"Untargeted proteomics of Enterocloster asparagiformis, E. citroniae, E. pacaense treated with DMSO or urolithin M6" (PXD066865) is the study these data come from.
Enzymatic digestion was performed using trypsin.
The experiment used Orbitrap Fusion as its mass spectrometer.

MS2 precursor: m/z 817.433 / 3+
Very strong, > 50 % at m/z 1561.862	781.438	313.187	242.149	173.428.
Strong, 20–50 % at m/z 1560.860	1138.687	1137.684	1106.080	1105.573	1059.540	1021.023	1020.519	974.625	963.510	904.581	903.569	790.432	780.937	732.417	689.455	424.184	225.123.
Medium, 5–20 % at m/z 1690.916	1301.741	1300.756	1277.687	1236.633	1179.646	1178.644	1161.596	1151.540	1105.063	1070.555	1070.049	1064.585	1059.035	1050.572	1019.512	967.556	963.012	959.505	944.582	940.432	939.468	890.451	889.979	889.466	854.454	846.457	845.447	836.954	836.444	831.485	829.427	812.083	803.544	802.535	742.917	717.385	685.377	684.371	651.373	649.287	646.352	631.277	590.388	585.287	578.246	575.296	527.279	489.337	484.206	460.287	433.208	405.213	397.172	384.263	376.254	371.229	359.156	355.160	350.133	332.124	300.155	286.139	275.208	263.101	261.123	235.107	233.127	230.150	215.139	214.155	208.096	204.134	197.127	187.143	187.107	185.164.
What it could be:
1. LQAVDFSEPYYYATIVTLTKK (99%)
Formula: C116H176N24O34 | Calculated monoisotopic mass: 2449.2781 Da | Share of listed intensity explained: 34% | Backbone bonds with an ion: 15 of 20 | From protein: ABC transporter, substrate-binding protein, family 3 (CLOSTASPAR_01650, C0CXC9) | Position in protein: 156-176 | Precursor neutral mass: 2449.277 Da | Order taken from the database: L1-Q2, V4-D5, F6-S7, A13-T14
Marked peaks: 214.155 -> a2; 225.123 -> b2-NH3; 242.149 -> b2; 275.208 -> y2; 286.139 -> internal AVD; 313.187 -> b3; 332.124 -> internal DFS-H2O; 350.133 -> internal DFS; 376.254 -> y3; 424.184 -> internal PYY; 433.208 -> internal AVDF; 489.337 -> y4; 527.279 -> b5; 590.388 -> y5; 689.455 -> y6; 732.417 -> y12++; 780.937 -> y13++; 802.535 -> y7; 836.444 -> y14-H2O++; 836.954 -> y14-NH3++; 845.447 -> y14++; 974.625 -> y9; 1105.063 -> y19++; 1137.684 -> y10; 1138.687 -> y10 isotope; 1300.756 -> y11; 1560.860 -> y13